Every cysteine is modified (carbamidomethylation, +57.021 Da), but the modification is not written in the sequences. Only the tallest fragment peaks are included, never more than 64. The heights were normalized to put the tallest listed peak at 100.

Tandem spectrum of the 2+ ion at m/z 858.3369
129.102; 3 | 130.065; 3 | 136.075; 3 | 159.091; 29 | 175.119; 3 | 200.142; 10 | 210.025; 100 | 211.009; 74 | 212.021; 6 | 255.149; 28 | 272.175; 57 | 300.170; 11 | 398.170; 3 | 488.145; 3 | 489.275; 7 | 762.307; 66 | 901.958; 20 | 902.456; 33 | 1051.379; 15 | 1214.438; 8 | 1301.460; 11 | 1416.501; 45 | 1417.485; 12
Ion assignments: 762.307 = y6; 1051.379 = y8 +CE; 1214.438 = y9 +Y; 1416.501 = y11 +DS; 300.170 = b2 +WL; 129.102 = y1-H2O; 272.175 = a2; 488.145 = internal PCDD; 136.075 = imm Y; 159.091 = imm W
Putative IDs:
#1 WLDSYCEPCDDQK: 0.90
Formula: C72H102N18O27S2 | Mass error: -0.6 ppm | Intensity explained: 44% | Bonds covered: 4 of 12

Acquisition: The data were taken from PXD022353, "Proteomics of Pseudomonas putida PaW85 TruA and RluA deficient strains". The sample analysed here came from Pseudomonas putida KT2440. Recorded for this sample: strain: PaW85 (KT2440 isogenic); material: whole cells; genotype: rluA deletion; medium: M9 glucose + casamino acids; time: mid-log phase. Enzyme: trypsin. Acquired on LTQ Orbitrap XL.